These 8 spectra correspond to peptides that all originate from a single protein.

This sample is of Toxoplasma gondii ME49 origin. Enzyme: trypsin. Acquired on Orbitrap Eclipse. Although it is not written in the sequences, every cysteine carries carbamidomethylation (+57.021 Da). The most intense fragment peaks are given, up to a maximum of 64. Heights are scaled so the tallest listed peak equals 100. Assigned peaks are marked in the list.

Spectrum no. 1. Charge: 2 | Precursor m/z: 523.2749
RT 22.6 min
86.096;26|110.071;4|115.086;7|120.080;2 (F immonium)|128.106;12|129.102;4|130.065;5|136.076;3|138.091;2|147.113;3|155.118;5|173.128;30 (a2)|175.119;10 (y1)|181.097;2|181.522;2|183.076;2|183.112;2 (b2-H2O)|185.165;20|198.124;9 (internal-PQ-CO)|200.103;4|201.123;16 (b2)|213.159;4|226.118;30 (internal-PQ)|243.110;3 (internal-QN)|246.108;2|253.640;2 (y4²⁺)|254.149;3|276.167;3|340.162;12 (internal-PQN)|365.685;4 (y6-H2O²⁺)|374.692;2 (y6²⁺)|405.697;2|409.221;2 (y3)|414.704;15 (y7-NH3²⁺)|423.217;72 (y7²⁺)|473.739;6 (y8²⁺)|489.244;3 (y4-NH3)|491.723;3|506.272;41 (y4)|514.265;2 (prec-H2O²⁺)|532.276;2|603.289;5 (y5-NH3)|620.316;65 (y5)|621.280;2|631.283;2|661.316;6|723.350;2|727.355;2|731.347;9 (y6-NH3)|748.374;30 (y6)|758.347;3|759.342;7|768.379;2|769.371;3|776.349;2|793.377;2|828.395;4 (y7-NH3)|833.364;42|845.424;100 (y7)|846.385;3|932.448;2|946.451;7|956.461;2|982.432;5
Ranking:
1. VTPQNPSFR	99%

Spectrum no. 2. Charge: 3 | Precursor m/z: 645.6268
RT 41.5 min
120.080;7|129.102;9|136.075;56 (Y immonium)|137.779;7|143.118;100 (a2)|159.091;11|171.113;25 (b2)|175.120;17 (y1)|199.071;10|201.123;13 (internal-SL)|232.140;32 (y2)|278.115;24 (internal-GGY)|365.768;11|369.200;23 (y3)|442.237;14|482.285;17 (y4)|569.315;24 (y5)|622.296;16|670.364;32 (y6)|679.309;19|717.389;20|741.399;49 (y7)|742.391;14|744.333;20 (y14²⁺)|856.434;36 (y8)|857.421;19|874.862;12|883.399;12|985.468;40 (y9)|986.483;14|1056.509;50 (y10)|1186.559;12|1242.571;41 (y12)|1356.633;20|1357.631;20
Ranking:
1. AVGGYMNGEAEDATSLHGR	99%

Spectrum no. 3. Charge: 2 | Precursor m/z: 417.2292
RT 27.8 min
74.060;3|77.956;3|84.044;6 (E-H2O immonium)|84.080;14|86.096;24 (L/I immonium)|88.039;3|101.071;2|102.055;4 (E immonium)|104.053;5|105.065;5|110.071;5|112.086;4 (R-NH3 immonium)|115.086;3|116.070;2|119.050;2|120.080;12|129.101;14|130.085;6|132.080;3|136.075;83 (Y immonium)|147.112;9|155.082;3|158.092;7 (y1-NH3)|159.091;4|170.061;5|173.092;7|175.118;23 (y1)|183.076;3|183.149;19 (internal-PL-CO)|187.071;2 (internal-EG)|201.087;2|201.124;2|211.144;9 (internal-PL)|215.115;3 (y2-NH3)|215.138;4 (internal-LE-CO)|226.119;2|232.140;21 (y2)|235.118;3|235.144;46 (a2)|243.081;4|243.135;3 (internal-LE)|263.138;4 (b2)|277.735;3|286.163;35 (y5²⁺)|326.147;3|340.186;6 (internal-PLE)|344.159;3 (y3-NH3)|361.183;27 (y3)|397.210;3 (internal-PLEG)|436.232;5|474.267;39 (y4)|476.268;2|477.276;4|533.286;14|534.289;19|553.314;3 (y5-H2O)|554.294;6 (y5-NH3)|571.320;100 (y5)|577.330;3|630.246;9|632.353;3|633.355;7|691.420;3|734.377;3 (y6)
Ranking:
1. VYPLEGR	99%

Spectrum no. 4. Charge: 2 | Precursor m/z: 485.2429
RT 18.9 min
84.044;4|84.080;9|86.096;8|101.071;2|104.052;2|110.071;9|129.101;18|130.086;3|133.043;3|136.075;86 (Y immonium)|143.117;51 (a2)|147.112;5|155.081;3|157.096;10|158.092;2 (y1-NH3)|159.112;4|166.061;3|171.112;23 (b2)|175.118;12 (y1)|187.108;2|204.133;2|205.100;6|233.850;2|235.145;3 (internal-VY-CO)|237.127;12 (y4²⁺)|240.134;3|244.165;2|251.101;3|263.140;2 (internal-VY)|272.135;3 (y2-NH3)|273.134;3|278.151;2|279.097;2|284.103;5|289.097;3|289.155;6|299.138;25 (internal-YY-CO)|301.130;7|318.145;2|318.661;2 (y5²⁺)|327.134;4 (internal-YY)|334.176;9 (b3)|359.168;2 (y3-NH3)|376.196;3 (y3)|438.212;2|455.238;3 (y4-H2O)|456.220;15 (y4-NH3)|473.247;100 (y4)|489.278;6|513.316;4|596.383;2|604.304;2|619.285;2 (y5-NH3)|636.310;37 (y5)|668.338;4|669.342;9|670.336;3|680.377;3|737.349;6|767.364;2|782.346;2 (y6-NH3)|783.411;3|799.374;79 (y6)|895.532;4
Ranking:
1. AVYYPSNR	99%

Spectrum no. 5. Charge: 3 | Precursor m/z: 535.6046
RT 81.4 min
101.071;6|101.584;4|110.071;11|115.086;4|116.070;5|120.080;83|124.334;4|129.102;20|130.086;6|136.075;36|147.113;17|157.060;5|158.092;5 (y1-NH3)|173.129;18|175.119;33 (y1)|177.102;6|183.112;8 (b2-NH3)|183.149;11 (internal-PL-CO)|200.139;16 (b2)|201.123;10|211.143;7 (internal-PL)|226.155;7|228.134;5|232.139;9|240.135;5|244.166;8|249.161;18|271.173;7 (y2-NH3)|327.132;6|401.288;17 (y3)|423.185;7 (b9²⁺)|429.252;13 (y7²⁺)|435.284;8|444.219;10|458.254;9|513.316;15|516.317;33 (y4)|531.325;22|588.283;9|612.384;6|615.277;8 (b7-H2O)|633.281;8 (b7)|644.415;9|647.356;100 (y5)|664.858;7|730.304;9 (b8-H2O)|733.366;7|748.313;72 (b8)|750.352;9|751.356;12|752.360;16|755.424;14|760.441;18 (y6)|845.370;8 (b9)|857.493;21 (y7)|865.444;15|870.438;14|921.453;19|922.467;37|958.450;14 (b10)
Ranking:
1. KADGSSSDPLMDLLR	99%

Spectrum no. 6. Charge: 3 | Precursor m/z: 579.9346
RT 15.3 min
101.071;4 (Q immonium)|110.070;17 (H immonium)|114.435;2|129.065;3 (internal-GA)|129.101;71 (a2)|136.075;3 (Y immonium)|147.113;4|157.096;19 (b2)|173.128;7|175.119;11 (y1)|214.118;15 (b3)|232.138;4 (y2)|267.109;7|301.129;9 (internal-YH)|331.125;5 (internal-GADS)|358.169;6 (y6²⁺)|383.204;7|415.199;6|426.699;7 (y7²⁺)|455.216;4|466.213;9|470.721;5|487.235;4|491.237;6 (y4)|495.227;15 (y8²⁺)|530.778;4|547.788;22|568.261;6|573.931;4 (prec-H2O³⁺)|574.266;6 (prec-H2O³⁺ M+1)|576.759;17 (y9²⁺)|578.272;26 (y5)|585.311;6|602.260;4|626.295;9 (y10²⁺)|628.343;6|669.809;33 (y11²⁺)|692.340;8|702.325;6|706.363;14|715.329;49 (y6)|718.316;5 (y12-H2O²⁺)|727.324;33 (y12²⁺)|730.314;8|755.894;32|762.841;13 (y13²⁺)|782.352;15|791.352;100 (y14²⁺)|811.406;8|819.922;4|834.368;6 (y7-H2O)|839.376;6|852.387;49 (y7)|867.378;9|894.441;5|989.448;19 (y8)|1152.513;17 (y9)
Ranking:
1. GVGADSVYHHHSMQGR	99%

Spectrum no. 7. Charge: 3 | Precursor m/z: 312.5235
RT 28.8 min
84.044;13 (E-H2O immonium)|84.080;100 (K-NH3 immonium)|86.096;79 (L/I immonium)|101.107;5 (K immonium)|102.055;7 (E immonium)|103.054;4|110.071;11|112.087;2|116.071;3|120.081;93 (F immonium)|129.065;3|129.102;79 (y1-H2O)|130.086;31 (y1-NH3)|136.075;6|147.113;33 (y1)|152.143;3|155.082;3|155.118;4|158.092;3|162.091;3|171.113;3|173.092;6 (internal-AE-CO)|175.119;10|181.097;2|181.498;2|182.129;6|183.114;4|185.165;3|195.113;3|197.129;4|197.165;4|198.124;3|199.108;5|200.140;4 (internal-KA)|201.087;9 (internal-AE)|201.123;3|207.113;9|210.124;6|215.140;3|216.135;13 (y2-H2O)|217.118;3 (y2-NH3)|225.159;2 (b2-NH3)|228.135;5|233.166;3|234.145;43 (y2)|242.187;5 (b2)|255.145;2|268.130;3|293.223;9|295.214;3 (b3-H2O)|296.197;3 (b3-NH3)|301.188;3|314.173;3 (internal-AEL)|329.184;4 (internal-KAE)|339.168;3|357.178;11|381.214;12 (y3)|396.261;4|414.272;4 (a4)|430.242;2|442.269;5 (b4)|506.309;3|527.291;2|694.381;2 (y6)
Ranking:
1. LKAELFSK	99%

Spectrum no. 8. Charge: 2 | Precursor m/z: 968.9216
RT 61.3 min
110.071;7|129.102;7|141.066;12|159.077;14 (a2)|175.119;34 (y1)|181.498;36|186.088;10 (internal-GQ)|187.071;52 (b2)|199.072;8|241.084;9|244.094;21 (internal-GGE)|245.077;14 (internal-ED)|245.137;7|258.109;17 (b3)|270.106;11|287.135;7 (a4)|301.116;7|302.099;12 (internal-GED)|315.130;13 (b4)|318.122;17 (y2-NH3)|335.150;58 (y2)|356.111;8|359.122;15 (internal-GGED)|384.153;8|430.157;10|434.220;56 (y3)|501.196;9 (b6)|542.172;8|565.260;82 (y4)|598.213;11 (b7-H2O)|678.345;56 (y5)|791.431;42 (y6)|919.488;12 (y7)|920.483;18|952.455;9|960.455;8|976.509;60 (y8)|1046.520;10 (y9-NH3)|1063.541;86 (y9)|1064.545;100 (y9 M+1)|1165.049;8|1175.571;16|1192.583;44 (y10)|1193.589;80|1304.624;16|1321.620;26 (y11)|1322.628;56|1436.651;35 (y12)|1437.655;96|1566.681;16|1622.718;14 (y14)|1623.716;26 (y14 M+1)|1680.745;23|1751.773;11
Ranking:
1. GEAGGEDEESGQLLMVCR	99%

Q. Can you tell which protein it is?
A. RRM domain-containing protein (TGME49_206670, S8F8N1).